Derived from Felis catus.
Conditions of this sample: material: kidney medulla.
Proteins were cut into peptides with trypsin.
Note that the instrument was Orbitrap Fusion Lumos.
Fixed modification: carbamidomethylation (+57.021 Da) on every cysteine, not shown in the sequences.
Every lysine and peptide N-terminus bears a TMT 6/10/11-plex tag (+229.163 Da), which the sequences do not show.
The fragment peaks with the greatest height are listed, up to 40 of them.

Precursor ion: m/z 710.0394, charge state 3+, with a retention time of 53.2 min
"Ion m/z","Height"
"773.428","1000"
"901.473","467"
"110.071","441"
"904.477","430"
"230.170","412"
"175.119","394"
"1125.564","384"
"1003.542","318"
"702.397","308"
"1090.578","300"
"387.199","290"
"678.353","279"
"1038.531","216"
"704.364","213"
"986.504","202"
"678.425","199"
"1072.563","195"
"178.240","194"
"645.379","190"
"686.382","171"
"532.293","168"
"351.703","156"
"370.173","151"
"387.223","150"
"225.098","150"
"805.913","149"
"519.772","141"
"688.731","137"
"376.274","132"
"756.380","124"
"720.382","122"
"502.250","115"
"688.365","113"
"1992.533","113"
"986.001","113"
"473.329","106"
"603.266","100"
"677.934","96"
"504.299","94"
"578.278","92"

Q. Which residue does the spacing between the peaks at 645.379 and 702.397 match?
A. The residue matching the gap of 57.018 is glycine (G), residue mass 57.021.

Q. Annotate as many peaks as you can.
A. 175.119 y1 | 387.199 y3 | 686.382 y6 | 901.473 y8 | 1038.531 y9 | 519.772 y9^2 | 1125.564 y10 | 532.293 b3 | 645.379 b4 | 702.397 b5 | 773.428 b6 | 904.477 b7 | 1003.542 b8 | 1090.578 b9 | 678.353 b11^2 | 370.173 y3-NH3 | 756.380 y7-NH3 | 1072.563 b9-H2O | 805.913 b14-H2O^2 | 504.299 a3 | 704.364 precursor-NH3^3 | 225.098 int(SH) | 387.223 int(SSVI) | 110.071 immonium H | 230.170 intact tag

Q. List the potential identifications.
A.
1. SSQIGAMVSHQSSVIPDR (prob. 0.99)

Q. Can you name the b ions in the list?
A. b3, b4, b5, b6, b7, b8, b9 and b11.

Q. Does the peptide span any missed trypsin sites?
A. No site was missed.

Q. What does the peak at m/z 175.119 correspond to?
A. It is y1 at m/z 175.119: the last residue (R), charge 1+.

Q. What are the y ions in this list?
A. y1, y3, y6, y8, y9 and y10.